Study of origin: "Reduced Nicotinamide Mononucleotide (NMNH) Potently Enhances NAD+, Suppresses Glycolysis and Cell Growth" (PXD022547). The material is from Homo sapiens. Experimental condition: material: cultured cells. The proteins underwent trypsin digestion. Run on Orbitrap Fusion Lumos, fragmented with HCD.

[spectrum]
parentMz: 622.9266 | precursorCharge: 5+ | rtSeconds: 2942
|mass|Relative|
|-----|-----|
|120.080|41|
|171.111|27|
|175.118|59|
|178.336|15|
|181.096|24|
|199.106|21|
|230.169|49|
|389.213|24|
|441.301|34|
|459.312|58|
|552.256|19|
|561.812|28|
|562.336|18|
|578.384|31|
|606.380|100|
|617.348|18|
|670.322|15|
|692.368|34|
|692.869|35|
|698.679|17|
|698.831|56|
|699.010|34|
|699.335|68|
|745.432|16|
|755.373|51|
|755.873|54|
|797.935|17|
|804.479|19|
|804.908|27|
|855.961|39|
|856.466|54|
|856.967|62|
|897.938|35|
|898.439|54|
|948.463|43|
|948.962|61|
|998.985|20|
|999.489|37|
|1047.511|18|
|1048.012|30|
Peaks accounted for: {"y1+": 175.12, "y3+": 389.21, "y10++": 552.26, "y12++": 670.32, "y13++": 698.83, "y14++": 755.37, "y15++": 804.91, "y17++": 897.94, "y18++": 948.46, "y19++": 998.99, "y20++": 1047.51, "y20+++": 698.68, "b2+": 459.31, "b3+": 606.38, "b5+": 804.48, "b2-H2O+": 441.30, "a3+": 578.38, "int(IG)": 171.11, "int(PT-H2O)": 181.10, "int(PT)": 199.11, "Imm-F": 120.08, "cleaved tag": 230.17, "y20+++ M+1": 699.01, "y13++ M+1": 699.34, "y14++ M+1": 755.87, "y17++ M+1": 898.44, "y18++ M+1": 948.96, "y19++ M+1": 999.49, "y20++ M+1": 1048.01}
Best hit: K[+229.1629]TFPTVNPTTGEVIGHVAEGDRADVDR (confident)
Formula: C131[13C]4H217N38[15N]O45
Calculated mass: 3109.5995 Da
Precursor mass error: -0.9 ppm
Intensity explained: 77%
Backbone bonds with an ion: 14 of 26
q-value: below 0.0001
Source protein: Aldehyde dehydrogenase X, mitochondrial (ALDH1B1, P30837)
Residues: 52-78
Residues whose order the peaks leave open: K1-T2, P4-T5, V6-N7, G11-E12, H16-V17, A18-D24, V25-D26